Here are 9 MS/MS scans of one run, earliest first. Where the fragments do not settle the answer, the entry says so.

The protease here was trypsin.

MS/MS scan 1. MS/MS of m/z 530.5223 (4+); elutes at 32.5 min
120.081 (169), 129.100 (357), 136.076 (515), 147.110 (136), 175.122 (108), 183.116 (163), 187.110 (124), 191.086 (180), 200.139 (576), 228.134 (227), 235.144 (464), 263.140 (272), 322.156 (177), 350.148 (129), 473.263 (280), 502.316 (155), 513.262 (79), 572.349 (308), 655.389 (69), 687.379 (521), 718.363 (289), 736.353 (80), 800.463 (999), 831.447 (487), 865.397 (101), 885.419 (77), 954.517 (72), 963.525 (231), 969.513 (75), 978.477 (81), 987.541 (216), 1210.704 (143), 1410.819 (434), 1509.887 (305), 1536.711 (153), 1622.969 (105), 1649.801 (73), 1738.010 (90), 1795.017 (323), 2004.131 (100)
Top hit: QVLQLGEDEKLEFYNHR selected as M+1
Reliability: probable
Formula: C94H144N26O30
Fragment assignments:
ion	m/z
y1	175.12
y5	736.35
y6	865.40
y7	978.48
y12	1536.71
y13	1649.80
b2	228.13
a2	200.14
imm F	120.08
imm Y	136.08

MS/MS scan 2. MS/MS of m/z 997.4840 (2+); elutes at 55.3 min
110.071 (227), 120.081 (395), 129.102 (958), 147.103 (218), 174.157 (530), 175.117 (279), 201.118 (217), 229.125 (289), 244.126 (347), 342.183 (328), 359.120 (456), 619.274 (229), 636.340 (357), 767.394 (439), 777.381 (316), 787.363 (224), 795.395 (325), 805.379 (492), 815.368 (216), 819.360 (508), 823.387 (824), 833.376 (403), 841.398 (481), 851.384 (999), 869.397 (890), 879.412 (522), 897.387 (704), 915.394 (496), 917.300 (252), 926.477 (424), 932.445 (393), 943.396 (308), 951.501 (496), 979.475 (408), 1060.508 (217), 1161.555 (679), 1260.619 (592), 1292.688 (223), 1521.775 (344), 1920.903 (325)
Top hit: DQDIFIVTQIGSGDVNDR selected as M+2
Reliability: probable
Formula: C84H134N24O32
Fragment assignments:
ion	m/z
y1	175.12
y8	819.36
y9	932.45
y10	1060.51
y11	1161.56
y12	1260.62
b3	359.12
b5	619.27
imm F	120.08

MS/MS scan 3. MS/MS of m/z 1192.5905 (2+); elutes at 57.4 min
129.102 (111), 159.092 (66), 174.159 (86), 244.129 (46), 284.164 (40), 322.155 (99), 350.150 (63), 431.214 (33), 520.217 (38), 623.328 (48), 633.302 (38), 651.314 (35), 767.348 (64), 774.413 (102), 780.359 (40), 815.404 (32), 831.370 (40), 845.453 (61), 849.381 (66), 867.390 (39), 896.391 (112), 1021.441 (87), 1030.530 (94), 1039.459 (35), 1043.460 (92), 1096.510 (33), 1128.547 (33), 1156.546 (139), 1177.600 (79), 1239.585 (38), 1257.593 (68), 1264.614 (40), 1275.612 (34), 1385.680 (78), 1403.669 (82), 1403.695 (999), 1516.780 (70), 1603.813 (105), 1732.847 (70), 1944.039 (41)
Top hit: WYSTLESIPEFGQAHEFLTK selected as M+1
Reliability: probable
Formula: C112H159N25O33
Fragment assignments:
ion	m/z
y6	774.41
y7	845.45
y9	1030.53
y10	1177.60
y12	1403.70
y13	1516.78
y14	1603.81
y15	1732.85
b2	350.15
b5	651.31
b6	780.36
b7	867.39
y1-H2O	129.10
y12-H2O	1385.68
b4-H2O	520.22
b5-H2O	633.30
b7-H2O	849.38
a2	322.16
int(STLE)	431.21
imm W	159.09

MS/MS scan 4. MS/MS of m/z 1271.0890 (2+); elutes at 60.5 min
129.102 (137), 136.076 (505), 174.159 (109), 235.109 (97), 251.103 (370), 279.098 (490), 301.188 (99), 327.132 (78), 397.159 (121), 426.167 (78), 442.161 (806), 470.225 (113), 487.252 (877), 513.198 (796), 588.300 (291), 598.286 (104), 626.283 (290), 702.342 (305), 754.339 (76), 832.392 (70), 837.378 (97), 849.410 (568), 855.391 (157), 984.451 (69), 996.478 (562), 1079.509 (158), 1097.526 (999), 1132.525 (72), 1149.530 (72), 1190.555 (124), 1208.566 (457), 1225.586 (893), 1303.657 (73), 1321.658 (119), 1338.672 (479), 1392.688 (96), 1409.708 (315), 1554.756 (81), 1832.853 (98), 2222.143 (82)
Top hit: unidentified

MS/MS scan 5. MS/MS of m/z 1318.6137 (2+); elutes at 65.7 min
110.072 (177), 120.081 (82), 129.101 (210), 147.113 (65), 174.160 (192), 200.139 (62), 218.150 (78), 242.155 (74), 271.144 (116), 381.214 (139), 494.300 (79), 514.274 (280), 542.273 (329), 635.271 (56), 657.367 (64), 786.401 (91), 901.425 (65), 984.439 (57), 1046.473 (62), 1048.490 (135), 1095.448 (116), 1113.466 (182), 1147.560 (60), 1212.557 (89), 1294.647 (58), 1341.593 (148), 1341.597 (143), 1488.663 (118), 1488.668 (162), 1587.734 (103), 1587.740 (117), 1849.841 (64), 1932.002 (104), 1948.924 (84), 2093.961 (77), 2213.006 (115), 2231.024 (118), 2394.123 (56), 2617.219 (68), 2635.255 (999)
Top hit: VAAYHPETDEVEFVFDEYLYAK selected as M+1
Reliability: confident
Formula: C124H171N25O39
Fragment assignments:
ion	m/z
y1	147.11
y2	218.15
y3	381.21
y4	494.30
y5	657.37
y6	786.40
y7	901.43
y8	1048.49
y9	1147.56
y10	1294.65
y17	2093.96
y18	2231.02
y19	2394.12
b5	542.27
b9	984.44
b10	1113.47
b11	1212.56
b12	1341.60
b13	1488.66
b14	1587.73
b16	1849.84
y1-H2O	129.10
y2-H2O	200.14
y18-H2O	2213.01
a5	514.27
imm H	110.07
imm F	120.08

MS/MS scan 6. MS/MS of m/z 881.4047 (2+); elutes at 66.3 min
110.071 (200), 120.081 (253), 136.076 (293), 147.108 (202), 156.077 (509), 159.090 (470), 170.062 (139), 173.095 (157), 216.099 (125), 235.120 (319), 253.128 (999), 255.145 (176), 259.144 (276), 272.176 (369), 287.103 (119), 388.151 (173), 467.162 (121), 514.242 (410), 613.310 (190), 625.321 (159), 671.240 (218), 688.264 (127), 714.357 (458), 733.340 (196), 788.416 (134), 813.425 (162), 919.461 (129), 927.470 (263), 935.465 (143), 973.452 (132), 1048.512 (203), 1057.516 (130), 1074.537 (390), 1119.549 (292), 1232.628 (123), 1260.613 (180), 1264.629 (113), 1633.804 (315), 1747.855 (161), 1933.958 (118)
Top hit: DGNTNWFNVTVFNPH
Reliability: confident
Formula: C80H108N22O24
Fragment assignments:
ion	m/z
y1	156.08
y2	253.13
y4	514.24
y5	613.31
y6	714.36
y7	813.43
y8	927.47
y9	1074.54
y10	1260.61
b3	287.10
b4	388.15
b6	688.26
y2-H2O	235.12
y9-NH3	1057.52
b6-NH3	671.24
int(NT)	216.10
imm H	110.07
imm F	120.08
imm W	159.09

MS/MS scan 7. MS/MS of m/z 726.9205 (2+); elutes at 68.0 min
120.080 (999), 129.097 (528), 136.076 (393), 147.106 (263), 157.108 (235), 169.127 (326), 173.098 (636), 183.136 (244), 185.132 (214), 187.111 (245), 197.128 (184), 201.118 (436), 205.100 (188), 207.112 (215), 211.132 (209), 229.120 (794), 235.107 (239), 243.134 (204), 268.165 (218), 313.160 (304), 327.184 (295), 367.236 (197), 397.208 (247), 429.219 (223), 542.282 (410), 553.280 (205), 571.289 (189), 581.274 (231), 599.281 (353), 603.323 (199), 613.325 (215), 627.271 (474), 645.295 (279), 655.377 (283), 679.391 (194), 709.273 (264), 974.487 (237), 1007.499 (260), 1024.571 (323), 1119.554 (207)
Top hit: VEIEAIAIQGPLVT
Reliability: possible
Fragment assignments:
ion	m/z
b2	229.12
b5	542.28
b6	655.38
b10	1024.57

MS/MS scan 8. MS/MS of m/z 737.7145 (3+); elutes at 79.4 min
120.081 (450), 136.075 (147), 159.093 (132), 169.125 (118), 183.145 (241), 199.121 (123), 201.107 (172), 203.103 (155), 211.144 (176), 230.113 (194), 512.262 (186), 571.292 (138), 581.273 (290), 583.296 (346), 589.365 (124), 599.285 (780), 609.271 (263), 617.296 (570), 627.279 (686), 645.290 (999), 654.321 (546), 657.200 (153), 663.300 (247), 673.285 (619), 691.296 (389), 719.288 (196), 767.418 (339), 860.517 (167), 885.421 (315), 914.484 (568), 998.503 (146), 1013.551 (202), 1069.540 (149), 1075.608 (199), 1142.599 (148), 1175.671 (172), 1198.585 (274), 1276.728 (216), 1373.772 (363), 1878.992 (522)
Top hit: PLLTEDTDLAEVFLAAAEHR
Reliability: confident
Formula: C98H155N25O33
Fragment assignments:
ion	m/z
y4	512.26
y5	583.30
y7	767.42
y8	914.48
y9	1013.55
y10	1142.60
b2	211.14
b8	885.42
b9	998.50
b10	1069.54
b11	1198.59
imm F	120.08

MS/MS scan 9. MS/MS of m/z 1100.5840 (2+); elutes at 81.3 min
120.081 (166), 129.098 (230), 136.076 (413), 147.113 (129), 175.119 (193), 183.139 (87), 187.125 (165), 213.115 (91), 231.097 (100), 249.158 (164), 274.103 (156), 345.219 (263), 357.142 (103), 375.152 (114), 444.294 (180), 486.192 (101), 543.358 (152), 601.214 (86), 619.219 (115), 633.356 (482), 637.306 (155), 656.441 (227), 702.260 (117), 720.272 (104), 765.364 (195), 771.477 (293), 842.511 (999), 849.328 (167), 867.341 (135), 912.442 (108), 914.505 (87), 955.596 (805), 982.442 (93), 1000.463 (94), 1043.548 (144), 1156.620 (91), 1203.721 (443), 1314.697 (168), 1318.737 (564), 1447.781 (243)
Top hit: IQSAQVRMELEELPSEAIR selected as M+1
Reliability: possible
Fragment assignments:
ion	m/z
y1	175.12
b8	914.51
b9	1043.55
b10	1156.62
b16-NH3^2+	912.44